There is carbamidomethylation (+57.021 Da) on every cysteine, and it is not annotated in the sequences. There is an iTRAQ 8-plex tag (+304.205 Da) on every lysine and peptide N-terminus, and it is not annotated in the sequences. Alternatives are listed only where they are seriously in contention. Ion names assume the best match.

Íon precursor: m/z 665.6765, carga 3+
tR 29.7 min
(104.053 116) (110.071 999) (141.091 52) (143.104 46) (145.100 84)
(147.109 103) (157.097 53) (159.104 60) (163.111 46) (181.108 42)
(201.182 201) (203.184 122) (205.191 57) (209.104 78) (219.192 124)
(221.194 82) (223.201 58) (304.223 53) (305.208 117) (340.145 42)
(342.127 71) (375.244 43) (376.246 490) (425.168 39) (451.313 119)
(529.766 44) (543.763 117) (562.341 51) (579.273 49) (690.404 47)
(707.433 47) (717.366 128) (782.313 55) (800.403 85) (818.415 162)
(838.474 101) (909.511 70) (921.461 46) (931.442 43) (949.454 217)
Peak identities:
y1 +K 451.313
y3 +QQ 707.433
y4 +M 838.474
y5 +A 909.511
b1 +A 376.246
b4 +PEN[Deamidated] 717.366
b5 +T 818.415
b6 +M 949.454
b7++ +H 543.763
b8++ +A 579.273
y2-NH3 562.341
y3-NH3 690.404
b5-H2O 800.403
b6-H2O 931.442
a6 921.461
internal-HA-CO 181.108
internal-HA 209.104
internal-PEN[Deamidated] 342.127
M immonium 104.053
H immonium 110.071
Possible peptides:
* APEN[Deamidated]TMHAMQQK (high, 95%)
PTMs: deamidation on N4 | Calculated monoisotopic mass: 1994.0175 Da | Mass error: -4.9 ppm | Bonds covered: 8 of 11 | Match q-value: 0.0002 | Order not fixed by the main ion series: P2-N4

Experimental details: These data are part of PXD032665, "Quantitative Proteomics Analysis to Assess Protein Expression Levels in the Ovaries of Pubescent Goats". The sample analysed here came from Capra hircus. Conditions of this sample: strain: Anhui white goat; material: ovary; itraq mix: prepubertal and pubertal ovaries. Cleaved with trypsin. Spectrometer: Q Exactive HF.